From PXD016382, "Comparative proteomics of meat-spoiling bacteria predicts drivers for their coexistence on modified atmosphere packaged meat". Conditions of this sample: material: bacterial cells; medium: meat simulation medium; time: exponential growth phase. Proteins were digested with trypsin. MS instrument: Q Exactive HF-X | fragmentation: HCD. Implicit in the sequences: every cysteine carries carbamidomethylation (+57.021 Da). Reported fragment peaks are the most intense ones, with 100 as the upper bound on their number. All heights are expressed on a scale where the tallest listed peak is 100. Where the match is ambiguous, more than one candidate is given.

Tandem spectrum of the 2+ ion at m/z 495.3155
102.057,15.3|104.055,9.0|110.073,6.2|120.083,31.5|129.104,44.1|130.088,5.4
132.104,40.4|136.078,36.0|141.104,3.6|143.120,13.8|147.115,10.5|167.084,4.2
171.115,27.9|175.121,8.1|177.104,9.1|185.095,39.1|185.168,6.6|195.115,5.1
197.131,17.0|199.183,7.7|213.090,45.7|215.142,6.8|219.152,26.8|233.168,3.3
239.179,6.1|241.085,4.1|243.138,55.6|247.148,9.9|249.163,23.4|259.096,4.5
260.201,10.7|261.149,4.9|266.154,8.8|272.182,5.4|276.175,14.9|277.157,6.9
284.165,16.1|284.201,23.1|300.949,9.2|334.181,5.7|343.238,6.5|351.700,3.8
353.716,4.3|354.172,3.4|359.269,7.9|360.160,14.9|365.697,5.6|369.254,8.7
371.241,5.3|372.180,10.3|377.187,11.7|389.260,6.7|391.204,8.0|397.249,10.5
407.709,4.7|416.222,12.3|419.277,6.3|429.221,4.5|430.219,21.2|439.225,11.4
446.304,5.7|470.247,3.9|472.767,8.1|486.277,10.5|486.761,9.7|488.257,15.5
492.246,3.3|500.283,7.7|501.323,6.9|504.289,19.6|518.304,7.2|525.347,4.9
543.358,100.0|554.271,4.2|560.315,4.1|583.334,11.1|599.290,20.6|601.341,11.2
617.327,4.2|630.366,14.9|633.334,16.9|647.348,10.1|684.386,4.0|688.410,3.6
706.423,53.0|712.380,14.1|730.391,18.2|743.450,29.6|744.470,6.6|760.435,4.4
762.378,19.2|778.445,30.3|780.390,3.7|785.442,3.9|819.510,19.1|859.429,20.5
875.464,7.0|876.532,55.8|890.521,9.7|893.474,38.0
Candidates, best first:
  LGLYPSVLK | probable, 90%
Mods: none; Theoretical neutral mass: 988.5957 Da; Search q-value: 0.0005; Protein's organism: Brochothrix thermosphacta; Observed mass: 988.616 Da
Explained peaks:
129.104	y1-H2O
130.088	y1-NH3
136.078	imm. Y
143.120	a2
147.115	y1
171.115	b2
215.142	y4-NH3++
260.201	y2
266.154	int PSV-H2O
272.182	y5++
284.165	int PSV
284.201	b3
334.181	int GLY
353.716	y6++
359.269	y3
397.249	int PSVL
446.304	y4
525.347	y5-H2O
543.358	y5
688.410	y6-H2O
706.423	y6
819.510	y7
876.532	y8